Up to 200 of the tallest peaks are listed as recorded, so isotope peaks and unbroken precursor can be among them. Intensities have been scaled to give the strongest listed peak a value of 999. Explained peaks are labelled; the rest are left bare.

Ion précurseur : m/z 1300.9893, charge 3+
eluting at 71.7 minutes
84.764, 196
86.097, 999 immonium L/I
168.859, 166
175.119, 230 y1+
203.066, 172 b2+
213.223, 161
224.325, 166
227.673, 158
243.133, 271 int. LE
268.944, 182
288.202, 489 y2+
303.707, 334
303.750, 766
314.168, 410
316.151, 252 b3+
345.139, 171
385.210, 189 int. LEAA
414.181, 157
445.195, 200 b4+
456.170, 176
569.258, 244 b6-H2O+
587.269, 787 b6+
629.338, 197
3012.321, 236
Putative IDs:
* SDLEAALVTSQDENQLETLVANYQNADVIKPQDLR	about even, 60%
Precursor neutral mass: 3899.946 Da

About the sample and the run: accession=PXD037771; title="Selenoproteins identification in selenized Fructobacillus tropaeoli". The sample is from Fructobacillus tropaeoli. The sample: strain: CRL 2034; material: cell-free extract; medium: MRSf; time: 24 h growth; extract: size-exclusion chromatography selenium peak fraction, trypsin digest. The protease here was trypsin. For these measurements the instrument was Q Exactive HF and fragmentation was done by HCD.